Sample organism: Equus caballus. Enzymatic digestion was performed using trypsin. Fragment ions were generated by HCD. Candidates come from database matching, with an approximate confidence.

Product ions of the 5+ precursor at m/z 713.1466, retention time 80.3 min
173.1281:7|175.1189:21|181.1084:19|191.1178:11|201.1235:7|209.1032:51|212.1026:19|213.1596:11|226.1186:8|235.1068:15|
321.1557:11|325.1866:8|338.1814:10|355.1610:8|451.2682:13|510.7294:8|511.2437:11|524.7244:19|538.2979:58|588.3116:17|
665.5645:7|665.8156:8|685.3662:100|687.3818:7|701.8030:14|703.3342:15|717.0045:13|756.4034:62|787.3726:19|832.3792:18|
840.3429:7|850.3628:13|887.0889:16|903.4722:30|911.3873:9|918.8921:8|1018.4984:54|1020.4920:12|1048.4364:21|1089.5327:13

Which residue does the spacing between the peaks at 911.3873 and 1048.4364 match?
Gap: 137.0491 | Match: histidine (H) | Residue mass: 137.0589

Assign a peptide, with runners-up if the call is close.
HATKDDNEHPQEPAEHKIAPNLADFAFSLYR
Chance of being right: 99%

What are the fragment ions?
int. SL-CO = 173.1281; y1 = 175.1189; a2 = 181.1084; int. SL = 201.1235; b2 = 209.1032; int. PN = 212.1026; int. PQ = 226.1186; int. FS = 235.1068; y2-NH3 = 321.1557; int. PNL = 325.1866; y2 = 338.1814; int. PQE = 355.1610; y3 = 451.2682; b9 2+ = 524.7244; y4 = 538.2979; y5 = 685.3662; b12 2+ = 701.8030; b19 3+ = 717.0045; y6 = 756.4034; b21 3+ = 787.3726; b15 2+ = 850.3628; b24 3+ = 887.0889; y7 = 903.4722; b8 = 911.3873; b16 2+ = 918.8921; y8 = 1018.4984; b9 = 1048.4364; y9 = 1089.5327